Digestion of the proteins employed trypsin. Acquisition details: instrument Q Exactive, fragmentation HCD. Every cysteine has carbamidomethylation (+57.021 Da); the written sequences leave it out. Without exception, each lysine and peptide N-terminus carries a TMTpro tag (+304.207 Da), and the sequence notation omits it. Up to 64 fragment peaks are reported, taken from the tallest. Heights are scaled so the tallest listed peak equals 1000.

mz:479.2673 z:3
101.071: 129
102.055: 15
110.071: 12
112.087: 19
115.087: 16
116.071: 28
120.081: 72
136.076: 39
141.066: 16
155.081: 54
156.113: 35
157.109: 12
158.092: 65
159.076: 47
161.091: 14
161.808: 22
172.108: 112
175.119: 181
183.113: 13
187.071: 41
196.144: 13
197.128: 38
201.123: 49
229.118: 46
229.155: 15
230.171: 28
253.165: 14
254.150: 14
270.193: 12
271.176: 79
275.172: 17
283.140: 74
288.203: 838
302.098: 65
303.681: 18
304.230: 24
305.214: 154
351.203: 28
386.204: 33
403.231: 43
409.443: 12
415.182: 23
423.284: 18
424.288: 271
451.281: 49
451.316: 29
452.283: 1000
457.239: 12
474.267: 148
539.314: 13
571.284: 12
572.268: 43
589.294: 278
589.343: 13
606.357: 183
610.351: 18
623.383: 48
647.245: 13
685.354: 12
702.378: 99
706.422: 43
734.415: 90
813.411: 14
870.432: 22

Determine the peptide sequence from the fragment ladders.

The neutral mass calculated from the precursor m/z 479.2673 and charge 3+ is 1434.780 Da.

Stepping through the y ions from the C-terminus, beginning from water plus a proton (19.018):
y1 175.119: +156.101 = R
y2 288.203: +113.084 = L/I
y3 403.231: +115.028 = D
y4 474.267: +71.036 = A
y5 589.294: +115.027 = possibly D
y6 702.378: +113.084 = L/I
MH+ exceeds the last y ion by 733.41, corresponding to a gap, left open

b ions: N-terminus first, starting mass one proton (1.007):
b1 452.283: +451.276 = F with the terminal +304.21
b3 606.357: +154.074 = tentatively G + P, order unknown
b4 734.415: +128.058 = Q

What the steps support is F[gap 154.074]QL[gap 115.027]ADLR; they leave the rest open. L = Leu or Ile.

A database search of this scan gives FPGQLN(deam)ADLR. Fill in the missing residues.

PG weighs 154.074, for the gap of 154.074.
N(deam) weighs 115.027, for the gap of 115.027.
Peptide mass: 1434.779 Da (calculated).

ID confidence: almost certain, 99%
Peak annotations: 175.119 (y1), 288.203 (y2), 403.231 (y3), 474.267 (y4), 589.294 (y5), 702.378 (y6), 452.283 (b1), 606.357 (b3), 734.415 (b4), 157.109 (y1-H2O), 158.092 (y1-NH3), 270.193 (y2-H2O), 271.176 (y2-NH3), 386.204 (y3-NH3), 457.239 (y4-NH3), 571.284 (y5-H2O), 572.268 (y5-NH3), 685.354 (y6-NH3), 813.411 (y7-NH3), 870.432 (y8-NH3), 424.288 (a1), 706.422 (a4), 155.081 (internal-PG), 159.076 (internal-N(deam)A-CO), 187.071 (internal-N(deam)A), 201.123 (internal-LN(deam)-CO), 229.118 (internal-LN(deam)), 283.140 (internal-PGQ), 302.098 (internal-N(deam)AD), 415.182 (internal-LN(deam)AD), 101.071 (immonium Q), 112.087 (immonium R-NH3), 120.081 (immonium F), 305.214 (tag ion)